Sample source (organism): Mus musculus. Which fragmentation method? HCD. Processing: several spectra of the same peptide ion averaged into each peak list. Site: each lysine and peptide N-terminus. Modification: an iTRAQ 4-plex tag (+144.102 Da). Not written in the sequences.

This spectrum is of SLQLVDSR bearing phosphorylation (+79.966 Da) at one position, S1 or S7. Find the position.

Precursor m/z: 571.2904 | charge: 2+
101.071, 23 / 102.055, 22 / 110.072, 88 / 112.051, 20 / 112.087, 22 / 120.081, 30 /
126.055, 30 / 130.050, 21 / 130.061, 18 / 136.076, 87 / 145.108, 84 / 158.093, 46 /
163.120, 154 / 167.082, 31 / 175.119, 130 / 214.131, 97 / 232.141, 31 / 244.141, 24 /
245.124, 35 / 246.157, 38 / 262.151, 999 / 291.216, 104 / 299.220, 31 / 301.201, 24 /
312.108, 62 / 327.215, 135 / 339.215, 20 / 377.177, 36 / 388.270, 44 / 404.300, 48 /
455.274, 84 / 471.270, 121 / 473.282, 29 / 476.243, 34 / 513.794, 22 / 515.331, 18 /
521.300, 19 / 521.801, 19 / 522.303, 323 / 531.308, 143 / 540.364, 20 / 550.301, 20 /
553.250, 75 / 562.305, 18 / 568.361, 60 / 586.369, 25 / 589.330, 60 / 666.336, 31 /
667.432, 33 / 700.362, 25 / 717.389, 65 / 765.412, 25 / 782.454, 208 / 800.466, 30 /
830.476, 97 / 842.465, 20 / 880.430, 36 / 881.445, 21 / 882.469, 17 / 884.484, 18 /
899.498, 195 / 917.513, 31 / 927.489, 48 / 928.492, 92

The assignment to S1 agrees with y2 at 262.151, b3 at 553.250 and y7 at 830.476, while the assignment to S7 does not. It sits on S1: S(+79.97)LQLVDSR.

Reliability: 99%
Assignments:
175.119 y1
262.151 y2
377.177 y3
476.243 y4
589.330 y5
717.389 y6
830.476 y7
312.108 b1
553.250 b3
666.336 b4
880.430 b6
158.093 y1-NH3
244.141 y2-H2O
245.124 y2-NH3
700.362 y6-NH3
327.215 b2-H3PO4
455.274 b3-H3PO4
568.361 b4-H3PO4
667.432 b5-H3PO4
782.454 b6-H3PO4
522.303 p-H3PO4(2+)
101.071 imm Q
112.087 imm R-NH3
145.108 tag ion
881.445 b6+i